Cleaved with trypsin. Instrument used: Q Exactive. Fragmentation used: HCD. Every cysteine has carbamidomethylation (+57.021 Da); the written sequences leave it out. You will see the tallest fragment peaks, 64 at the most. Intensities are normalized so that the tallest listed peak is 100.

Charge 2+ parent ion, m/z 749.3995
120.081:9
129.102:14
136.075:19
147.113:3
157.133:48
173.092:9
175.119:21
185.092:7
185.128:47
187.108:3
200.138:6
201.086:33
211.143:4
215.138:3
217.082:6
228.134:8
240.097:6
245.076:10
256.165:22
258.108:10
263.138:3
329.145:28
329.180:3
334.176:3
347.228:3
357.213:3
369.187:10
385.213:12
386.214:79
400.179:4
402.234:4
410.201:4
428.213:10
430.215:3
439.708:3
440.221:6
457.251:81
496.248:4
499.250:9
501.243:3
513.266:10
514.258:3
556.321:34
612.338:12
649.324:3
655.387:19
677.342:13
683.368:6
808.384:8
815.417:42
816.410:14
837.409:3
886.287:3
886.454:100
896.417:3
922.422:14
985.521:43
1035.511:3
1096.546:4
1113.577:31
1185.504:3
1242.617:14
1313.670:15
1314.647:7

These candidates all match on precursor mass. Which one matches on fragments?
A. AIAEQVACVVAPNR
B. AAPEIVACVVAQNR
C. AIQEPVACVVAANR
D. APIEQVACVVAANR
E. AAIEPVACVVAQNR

A
Matched b and y fragment ions: 16 for A, 1 for B, 3 for C, 1 for D and 5 for E.

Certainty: very high, 99%
Fragment annotation: 175.119: y1; 386.214: y3; 457.251: y4; 556.321: y5; 655.387: y6; 815.417: y7; 886.454: y8; 985.521: y9; 1113.577: y10; 1242.617: y11; 1313.670: y12; 185.128: b2; 256.165: b3; 513.266: b5; 612.338: b6; 683.368: b7; 369.187: y3-NH3; 440.221: y4-NH3; 1096.546: y10-NH3; 157.133: a2; 173.092: internal AE-CO; 200.138: internal QV-CO; 201.086: internal AE; 228.134: internal QV; 240.097: internal EQ-H2O; 258.108: internal EQ; 329.145: internal AEQ; 428.213: internal AEQV